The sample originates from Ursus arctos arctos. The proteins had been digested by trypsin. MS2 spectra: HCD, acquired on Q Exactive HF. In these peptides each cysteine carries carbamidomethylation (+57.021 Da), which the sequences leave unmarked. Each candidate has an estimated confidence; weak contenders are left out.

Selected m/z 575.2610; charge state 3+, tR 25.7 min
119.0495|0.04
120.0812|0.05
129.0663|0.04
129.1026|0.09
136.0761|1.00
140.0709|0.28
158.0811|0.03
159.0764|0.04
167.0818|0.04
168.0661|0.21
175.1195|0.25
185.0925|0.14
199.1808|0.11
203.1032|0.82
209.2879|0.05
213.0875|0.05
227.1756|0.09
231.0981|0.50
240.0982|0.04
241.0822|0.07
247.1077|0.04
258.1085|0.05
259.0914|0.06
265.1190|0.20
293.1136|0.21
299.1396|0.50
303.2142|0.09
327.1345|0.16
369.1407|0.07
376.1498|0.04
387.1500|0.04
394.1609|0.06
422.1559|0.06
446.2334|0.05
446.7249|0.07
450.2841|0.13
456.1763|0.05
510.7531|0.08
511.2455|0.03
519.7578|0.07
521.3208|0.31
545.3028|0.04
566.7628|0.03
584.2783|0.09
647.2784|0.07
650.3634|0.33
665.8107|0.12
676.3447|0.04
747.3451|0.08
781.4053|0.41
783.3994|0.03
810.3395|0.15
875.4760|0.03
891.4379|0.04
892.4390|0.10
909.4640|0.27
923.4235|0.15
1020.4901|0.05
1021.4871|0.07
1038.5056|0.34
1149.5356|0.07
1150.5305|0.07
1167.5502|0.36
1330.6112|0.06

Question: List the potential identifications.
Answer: TEYYEEQMEAFKR
Confidence: 99%
Not ruled out: none

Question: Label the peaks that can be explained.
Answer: 175.12 y1; 303.21 y2; 450.28 y3; 521.32 y4; 650.36 y5; 781.41 y6; 909.46 y7; 1038.51 y8; 519.76 y8++; 1167.55 y9; 584.28 y9++; 1330.61 y10; 665.81 y10++; 747.35 y11++; 231.10 b2; 394.16 b3; 892.44 y7-NH3; 446.23 y7-H2O++; 446.72 y7-NH3++; 1020.49 y8-H2O; 1021.49 y8-NH3; 510.75 y8-H2O++; 511.25 y8-NH3++; 1149.54 y9-H2O; 1150.53 y9-NH3; 213.09 b2-H2O; 376.15 b3-H2O; 203.10 a2; 240.10 int EQ-H2O; 241.08 int EE-H2O; 258.11 int EQ; 259.09 int EE; 265.12 int EY-CO; 293.11 int EY; 299.14 int YY-CO; 327.13 int YY; 369.14 int EEQ-H2O; 387.15 int EEQ; 422.16 int YEE; 456.18 int EYY; 120.08 F immonium; 136.08 Y immonium

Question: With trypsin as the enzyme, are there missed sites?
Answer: Cleavage was missed after K12, for a total of 1.

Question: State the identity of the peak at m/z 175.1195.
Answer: m/z 175.1195, ion y1, the last residue (R), charge 1+.

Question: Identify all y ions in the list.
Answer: y1, y2, y3, y4, y5, y6, y7, y8, y9, y10 and y11.